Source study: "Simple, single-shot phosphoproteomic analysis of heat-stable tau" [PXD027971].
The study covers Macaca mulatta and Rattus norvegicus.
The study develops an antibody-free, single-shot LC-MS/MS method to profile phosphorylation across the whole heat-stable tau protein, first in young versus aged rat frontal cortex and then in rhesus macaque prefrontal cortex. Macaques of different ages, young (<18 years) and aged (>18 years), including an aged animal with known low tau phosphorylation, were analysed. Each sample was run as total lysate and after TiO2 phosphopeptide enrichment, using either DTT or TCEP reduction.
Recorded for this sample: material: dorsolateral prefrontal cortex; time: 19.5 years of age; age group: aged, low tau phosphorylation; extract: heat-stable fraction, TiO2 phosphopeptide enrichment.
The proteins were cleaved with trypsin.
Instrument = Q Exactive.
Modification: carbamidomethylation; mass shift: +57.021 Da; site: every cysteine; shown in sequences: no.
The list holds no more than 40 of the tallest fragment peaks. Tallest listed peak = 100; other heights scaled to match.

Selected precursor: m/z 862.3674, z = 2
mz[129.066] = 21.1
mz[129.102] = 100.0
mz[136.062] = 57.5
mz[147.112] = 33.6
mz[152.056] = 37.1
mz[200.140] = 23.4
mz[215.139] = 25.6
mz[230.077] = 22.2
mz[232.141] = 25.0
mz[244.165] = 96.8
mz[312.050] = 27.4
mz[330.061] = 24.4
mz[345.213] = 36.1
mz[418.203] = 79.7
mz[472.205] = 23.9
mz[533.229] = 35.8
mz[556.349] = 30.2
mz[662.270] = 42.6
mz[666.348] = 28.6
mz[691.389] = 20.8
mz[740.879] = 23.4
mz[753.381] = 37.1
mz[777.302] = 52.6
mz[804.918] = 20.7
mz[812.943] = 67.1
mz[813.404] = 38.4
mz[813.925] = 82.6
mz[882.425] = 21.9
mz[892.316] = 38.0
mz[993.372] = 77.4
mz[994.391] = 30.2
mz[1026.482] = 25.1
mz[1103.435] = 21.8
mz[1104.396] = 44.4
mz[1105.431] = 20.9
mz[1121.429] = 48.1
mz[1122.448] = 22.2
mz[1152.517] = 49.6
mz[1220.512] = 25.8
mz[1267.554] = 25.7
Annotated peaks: 232.141 y2, 418.203 y4, 533.229 y5, 662.270 y6, 777.302 y7, 892.316 y8, 993.372 y9, 1121.429 y10, 1220.512 y11, 215.139 b2, 1103.435 y10-H2O, 1104.396 y10-NH3
Sequence: ITDSSVQTDDEDGEGR
Assignment confidence: 99%
PTMs: none; Formula: C66H106N20O34; Calculated monoisotopic mass: 1722.7180 Da; Intensity explained: 33%; Bonds covered: 10 of 15; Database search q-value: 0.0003